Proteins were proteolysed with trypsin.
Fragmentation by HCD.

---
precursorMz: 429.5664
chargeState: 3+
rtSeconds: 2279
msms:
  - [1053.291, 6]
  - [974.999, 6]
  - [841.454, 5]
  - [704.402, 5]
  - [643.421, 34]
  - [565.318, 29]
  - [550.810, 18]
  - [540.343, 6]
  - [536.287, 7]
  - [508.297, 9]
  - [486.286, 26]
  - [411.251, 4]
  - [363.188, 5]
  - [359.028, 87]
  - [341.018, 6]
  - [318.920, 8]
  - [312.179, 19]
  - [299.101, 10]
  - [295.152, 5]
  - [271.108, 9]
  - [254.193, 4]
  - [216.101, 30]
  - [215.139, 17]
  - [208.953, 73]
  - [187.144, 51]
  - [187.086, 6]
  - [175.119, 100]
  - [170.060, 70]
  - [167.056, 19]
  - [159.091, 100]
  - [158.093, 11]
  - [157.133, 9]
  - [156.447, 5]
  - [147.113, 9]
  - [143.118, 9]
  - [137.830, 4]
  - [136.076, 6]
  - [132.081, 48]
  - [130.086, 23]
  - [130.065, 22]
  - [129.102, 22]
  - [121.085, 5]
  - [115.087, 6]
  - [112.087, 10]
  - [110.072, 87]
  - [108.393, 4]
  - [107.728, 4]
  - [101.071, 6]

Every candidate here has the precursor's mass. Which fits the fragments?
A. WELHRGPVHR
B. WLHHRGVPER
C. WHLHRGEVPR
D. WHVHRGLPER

A

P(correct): 0.99
Interpreted peaks: imm. H 110.072 | imm. R-NH3 112.087 | y1-NH3 158.093 | imm. W 159.091 | y1 175.119 | y2-NH3 295.152 | y2 312.179 | y3 411.251 | y8²⁺ 486.286 | y4 508.297 | y9²⁺ 550.810 | y5 565.318 | y6-NH3 704.402 | y7-NH3 841.454